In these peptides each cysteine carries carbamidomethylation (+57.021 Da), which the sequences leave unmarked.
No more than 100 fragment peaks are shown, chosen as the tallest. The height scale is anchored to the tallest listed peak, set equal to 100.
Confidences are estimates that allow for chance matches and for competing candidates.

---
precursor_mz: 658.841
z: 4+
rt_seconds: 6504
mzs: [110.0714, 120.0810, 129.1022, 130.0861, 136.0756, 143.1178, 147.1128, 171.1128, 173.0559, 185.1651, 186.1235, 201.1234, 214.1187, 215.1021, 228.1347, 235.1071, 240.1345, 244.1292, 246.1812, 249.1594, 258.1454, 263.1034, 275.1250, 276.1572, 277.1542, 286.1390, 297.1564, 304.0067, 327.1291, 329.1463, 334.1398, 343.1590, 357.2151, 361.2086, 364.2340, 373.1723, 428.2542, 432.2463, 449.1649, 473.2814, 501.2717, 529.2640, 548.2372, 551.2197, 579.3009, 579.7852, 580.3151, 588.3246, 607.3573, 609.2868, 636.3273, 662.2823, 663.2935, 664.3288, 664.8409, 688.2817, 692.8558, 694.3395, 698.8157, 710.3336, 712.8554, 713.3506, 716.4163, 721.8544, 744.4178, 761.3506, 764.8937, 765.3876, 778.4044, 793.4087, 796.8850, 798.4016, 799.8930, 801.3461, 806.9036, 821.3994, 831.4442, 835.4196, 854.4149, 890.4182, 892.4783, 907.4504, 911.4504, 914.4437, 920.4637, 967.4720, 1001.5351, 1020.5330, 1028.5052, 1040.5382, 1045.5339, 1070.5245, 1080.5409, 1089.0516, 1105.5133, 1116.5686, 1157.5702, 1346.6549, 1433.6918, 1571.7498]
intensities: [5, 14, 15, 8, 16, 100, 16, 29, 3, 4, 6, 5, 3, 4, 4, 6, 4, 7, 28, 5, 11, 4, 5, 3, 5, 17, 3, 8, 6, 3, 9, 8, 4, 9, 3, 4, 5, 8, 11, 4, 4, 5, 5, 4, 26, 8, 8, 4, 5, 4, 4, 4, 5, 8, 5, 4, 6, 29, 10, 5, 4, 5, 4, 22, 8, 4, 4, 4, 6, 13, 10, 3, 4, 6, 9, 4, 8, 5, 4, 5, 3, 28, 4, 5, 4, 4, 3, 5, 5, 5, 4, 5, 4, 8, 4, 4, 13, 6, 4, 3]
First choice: AVN[Deamidated]GISGVILHHSPNDINVDFADVK, secure
Formula: C116H182N32O38; Theoretical neutral mass: 2631.3293 Da; Backbone bonds with an ion: 16 of 24; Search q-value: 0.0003; Source protein: Cell division protein FtsZ (ftsZ, A0AAI8QHS6); Protein positions: 198-222; Taxon: Helicobacter cinaedi; Measured neutral mass: 2631.335 Da; Stretches of unproven order: A1-V2, G7-L10, P14-D16, D20-F21
Ions assigned:
  143.1178 a(2)
  171.1128 b(2)
  694.3395 y(6)
  907.4504 y(8)
  246.1812 y(2)
  286.1390 b(3)
  147.1128 y(1)
  129.1022 y(1)-H2O
  120.0810 immonium F
  793.4087 y(7)
  258.1454 a(3)
  449.1649 internal DFAD
  361.2086 y(3)
  334.1398 internal DFA
  806.9036 b(16)(2+)
  130.0861 y(1)-NH3
  343.1590 b(4)
  432.2463 y(4)
  1089.0516 y(20)(2+)
  244.1292 internal SGV
  327.1291 internal PND
  1346.6549 y(12)
  235.1071 internal DF-CO
  186.1235 internal NV-CO
  890.4182 y(8)-NH3
  110.0714 immonium H
  201.1234 internal IS
  275.1250 internal HH
  1020.5330 y(9)
  263.1034 internal DF
  1433.6918 y(13)
  215.1021 internal VN[Deamidated]
  228.1347 internal IN
  854.4149 y(15)(2+)
  373.1723 internal N[Deamidated]GIS
  1080.5409 y(20)-NH3(2+)
  1045.5339 y(19)(2+)
  357.2151 internal ISGV
  920.4637 b(18)(2+)
  329.1463 internal NVD
  173.0559 internal N[Deamidated]G
  798.4016 b(16)-NH3(2+)
  364.2340 internal ILH
  214.1187 internal NV

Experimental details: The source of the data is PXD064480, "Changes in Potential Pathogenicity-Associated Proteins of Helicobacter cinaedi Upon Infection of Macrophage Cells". Organism: Helicobacter cinaedi CCUG 18818 = ATCC BAA-847. Experimental condition: strain: ATCC BAA-847. For digestion, trypsin was used. Instrument | Q Exactive HF.